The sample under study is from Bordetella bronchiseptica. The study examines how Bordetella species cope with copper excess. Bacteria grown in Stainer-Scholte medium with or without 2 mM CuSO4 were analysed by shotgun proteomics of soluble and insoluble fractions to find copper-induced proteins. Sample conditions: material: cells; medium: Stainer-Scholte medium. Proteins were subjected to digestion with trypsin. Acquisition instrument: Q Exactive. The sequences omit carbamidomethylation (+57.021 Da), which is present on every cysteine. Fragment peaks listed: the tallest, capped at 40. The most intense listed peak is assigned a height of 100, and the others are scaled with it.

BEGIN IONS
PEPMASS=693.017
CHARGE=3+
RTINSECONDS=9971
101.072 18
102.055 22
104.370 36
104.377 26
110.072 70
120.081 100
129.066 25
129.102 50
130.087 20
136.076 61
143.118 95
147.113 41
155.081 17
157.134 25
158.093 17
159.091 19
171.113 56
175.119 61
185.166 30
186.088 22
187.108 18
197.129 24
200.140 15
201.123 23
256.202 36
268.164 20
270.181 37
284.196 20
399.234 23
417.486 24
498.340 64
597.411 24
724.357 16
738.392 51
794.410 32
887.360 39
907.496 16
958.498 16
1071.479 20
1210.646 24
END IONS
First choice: AHAYSQDGGLAVLYGNLAEK, highly likely
PTMs: none
Explained intensity: 30%
Bond coverage: 5 of 19
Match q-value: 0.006
Taxon: Bordetella bronchiseptica
Neutral mass: 2076.029 Da
Peak identities:
- 110.072: imm(H)
- 136.076: imm(Y)
- 129.102: y1-H2O
- 147.113: y1
- 887.360: b9
- 794.410: y7
- 102.055: imm(E)
- 130.087: y1-NH3
- 284.196: int(LAV)
- 1071.479: b11
- 101.072: imm(Q)
- 907.496: y8